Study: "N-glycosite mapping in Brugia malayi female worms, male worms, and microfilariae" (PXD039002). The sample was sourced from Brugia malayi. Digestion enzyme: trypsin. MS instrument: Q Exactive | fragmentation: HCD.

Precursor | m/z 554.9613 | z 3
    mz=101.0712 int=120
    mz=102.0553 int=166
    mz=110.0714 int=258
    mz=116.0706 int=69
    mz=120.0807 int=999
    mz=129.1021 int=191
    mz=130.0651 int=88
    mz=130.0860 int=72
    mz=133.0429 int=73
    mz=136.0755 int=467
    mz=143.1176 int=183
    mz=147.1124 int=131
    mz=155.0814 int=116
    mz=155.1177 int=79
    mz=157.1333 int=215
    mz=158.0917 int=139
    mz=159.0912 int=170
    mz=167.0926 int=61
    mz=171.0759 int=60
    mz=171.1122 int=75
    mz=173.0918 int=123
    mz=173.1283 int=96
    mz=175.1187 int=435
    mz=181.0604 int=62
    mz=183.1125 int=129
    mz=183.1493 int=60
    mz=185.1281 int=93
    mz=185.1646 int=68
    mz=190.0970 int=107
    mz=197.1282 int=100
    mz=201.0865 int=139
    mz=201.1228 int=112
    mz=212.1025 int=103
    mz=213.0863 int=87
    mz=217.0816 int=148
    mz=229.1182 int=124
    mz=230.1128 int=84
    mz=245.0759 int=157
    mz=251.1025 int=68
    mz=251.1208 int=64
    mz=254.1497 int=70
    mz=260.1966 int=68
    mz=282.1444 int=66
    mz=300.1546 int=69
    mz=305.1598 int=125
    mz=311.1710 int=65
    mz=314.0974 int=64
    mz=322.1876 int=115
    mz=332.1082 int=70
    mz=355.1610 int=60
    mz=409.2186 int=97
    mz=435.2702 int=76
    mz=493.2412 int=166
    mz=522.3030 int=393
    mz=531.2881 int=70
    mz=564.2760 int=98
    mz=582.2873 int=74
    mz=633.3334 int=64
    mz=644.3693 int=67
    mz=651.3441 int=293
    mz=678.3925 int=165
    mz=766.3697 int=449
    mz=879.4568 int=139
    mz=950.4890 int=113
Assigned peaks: y1 175.1187, y2 322.1876, y3 435.2702, y4 522.3030, y5 651.3441, y6 766.3697, y7 879.4568, y8 950.4890, b2 201.0865, b3 300.1546, y1-NH3 158.0917, y2-NH3 305.1598, y5-H2O 633.3334, b3-H2O 282.1444, b6-H2O 582.2873, a1 102.0553, a2 173.0918, int. AV-CO 143.1176, int. AL-CO 157.1333, int. AV 171.1122, int. SL-CO 173.1283, int. SL-H2O 183.1125, int. AL 185.1281, int. SL 201.1228, int. QT-H2O 212.1025, int. ES 217.0816, int. LD 229.1182, int. QT 230.1128, int. DE 245.0759, int. DES-H2O 314.0974, int. DES 332.1082, Q immonium 101.0712, F immonium 120.0807
Interpretation: EAVQTALALDESLFR - 99%
Mods: none
Theoretical neutral mass: 1661.8625 Da
Matched intensity: 63%
Cleavages seen: 10 of 14
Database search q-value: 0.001
Protein: RRM domain-containing protein (Bm2265, A0A4E9FHQ5)
Location: 179-193
Taxon: Brugia malayi
Precursor neutral mass: 1661.862 Da